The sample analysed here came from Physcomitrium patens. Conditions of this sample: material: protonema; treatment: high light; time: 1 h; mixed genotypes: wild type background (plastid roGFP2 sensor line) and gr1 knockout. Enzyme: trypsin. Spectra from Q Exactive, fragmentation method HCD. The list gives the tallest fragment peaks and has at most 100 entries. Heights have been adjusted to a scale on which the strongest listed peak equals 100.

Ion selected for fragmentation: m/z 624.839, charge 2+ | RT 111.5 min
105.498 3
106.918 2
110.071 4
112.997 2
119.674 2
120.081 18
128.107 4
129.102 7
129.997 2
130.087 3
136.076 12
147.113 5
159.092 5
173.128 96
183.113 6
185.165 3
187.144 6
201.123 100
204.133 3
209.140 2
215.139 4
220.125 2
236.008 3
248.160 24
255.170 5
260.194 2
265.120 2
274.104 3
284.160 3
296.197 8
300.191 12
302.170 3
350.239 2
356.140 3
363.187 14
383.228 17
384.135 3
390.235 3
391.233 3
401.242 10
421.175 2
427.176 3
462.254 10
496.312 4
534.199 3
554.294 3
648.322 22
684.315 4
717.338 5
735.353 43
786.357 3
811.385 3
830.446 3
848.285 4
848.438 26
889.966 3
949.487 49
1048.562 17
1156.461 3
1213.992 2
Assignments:
y1 +K	147.113
y2 +T	248.160
y3 +D	363.187
y4 +V	462.254
y6 +GE	648.322
y7 +S	735.353
y8 +L	848.438
y9 +T	949.487
y10 +V	1048.562
b2 +SL	201.123
b3 +V	300.191
b4 +T	401.242
y1-H2O	129.102
y1-NH3	130.087
y7-H2O	717.338
b2-H2O	183.113
b4-H2O	383.228
b5-H2O	496.312
a2	173.128
internal-TL-CO	187.144
internal-TL	215.139
internal-SGE	274.104
internal-TLS-H2O	284.160
internal-TLS	302.170
Candidates:
- SLVTLSGEVDTK (99%)
Modifications: none | Molecular formula: C53H93N13O21 | Calculated monoisotopic mass: 1247.6609 Da | Matched intensity: 79% | Cleavages seen: 9 of 11 | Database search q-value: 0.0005 | Organism: Physcomitrium patens